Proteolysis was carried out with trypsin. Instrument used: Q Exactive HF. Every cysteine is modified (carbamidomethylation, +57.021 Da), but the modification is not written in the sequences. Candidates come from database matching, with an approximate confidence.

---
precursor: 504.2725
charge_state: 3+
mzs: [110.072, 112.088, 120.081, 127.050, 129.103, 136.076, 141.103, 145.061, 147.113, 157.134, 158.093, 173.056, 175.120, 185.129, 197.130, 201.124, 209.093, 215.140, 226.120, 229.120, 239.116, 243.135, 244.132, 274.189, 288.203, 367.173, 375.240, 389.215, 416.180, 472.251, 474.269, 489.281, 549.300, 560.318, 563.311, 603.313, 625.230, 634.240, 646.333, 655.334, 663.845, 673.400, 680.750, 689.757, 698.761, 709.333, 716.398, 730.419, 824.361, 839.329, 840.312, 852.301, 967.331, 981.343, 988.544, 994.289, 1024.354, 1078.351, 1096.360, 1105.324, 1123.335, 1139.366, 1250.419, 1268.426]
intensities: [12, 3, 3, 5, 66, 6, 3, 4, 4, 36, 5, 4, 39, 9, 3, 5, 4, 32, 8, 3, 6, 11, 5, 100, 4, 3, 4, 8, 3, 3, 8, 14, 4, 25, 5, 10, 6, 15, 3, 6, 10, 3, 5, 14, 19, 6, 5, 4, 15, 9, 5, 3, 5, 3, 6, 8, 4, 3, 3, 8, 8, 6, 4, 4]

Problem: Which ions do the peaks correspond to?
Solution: {"y1+ +R": 175.12, "y4+ +GLE": 474.27, "y5+ +E": 603.31, "y6+ +I": 716.40, "y9+ +GSK": 988.54, "y10++ +H": 563.31, "y12++ +SN": 663.85, "b2+ +AI": 185.13, "y1-NH3+": 158.09, "y12-NH3++": 655.33, "a2+": 157.13, "Imm-H": 110.07, "Imm-R-NH3": 112.09}

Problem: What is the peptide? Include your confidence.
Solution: AISNHGSKIEGLER 99%